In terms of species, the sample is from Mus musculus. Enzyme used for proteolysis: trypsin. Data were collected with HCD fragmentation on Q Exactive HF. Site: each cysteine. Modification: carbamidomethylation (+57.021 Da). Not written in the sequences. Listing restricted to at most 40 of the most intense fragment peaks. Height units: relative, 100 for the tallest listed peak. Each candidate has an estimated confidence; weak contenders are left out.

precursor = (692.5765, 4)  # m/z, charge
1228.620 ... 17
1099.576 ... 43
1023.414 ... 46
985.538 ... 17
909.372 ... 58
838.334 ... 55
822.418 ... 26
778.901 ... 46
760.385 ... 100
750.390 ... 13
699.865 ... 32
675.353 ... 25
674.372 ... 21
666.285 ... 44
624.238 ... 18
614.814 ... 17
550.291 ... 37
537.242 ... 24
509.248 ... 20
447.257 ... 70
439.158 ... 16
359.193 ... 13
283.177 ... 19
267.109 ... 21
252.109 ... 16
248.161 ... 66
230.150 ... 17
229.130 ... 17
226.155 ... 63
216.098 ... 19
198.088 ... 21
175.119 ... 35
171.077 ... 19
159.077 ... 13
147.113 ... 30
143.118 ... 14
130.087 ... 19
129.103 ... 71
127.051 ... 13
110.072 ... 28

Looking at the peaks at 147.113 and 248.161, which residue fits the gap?
The interval measures 101.048 and matches threonine (T), residue mass 101.048.

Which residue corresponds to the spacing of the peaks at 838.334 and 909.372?
Gap of 71.038 observed, consistent with residue mass 71.037 for alanine (A).

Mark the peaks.
y1 147.11, y2 248.16, y4 447.26, y7 760.39, y9 985.54, y11 1099.58, y11^2 550.29, y12 1228.62, y12^2 614.81, y14^2 699.87, y15^2 750.39, y16^2 778.90, y17^2 822.42, b5 537.24, b6 666.29, b8 838.33, b9 909.37, b10 1023.41, y1-H2O 129.10, y1-NH3 130.09, y2-H2O 230.15, y3-NH3 359.19, a5 509.25, internal GT 159.08, internal NT-H2O 198.09, internal NT 216.10, internal PK 226.16, internal NH 252.11, internal HE 267.11, internal GPK 283.18, internal HEGD 439.16, immonium H 110.07

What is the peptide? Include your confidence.
GDLNHEGDANTSGTGLEGGPKPTDAQTK (0.99)